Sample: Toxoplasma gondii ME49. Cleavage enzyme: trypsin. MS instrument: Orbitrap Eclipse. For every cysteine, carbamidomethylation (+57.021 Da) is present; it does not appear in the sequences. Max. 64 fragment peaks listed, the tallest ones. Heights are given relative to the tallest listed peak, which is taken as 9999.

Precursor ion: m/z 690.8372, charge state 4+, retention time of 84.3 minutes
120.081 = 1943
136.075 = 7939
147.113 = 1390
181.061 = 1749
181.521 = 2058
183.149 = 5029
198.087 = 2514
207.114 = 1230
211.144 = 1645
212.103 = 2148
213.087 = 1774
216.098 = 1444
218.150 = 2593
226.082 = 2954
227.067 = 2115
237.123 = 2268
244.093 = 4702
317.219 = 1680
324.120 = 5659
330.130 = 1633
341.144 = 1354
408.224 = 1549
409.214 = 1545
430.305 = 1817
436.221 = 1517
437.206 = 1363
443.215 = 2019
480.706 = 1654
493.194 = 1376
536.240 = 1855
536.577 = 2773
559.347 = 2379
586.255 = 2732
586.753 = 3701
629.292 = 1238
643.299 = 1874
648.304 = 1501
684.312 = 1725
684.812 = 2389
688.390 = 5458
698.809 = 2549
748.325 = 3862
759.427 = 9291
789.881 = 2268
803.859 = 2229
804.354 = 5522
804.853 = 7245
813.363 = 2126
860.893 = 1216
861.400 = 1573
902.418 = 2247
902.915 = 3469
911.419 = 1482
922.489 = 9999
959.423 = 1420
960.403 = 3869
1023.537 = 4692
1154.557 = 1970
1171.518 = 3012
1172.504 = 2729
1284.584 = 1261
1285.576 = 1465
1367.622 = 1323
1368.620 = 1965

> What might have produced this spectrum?
- QDPLPDFGGHHPDPNLTYAEELVAK | 99%

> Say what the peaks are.
120.081: immonium F
136.075: immonium Y
147.113: y1
183.149: PL-CO internal
211.144: PL internal
212.103: PN internal
213.087: DP internal
216.098: a2
218.150: y2
226.082: b2-H2O
227.067: b2-NH3
244.093: b2
317.219: y3
324.120: b3-NH3
330.130: AEE internal
341.144: b3
430.305: y4
436.221: b4-H2O
437.206: b4-NH3
443.215: AEEL internal
493.194: YAEE internal
559.347: y5
648.304: b6-H2O
688.390: y6
759.427: y7
803.859: b15-H2O^2
804.354: b15-NH3^2
804.853: b15-NH3^2 isotope
860.893: b16-NH3^2
861.400: b16-NH3^2 isotope
911.419: b17-NH3^2
922.489: y8
1023.537: y9

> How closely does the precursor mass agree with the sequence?
The theoretical value, m/z 690.8371, yields a relative error of +0.2 ppm.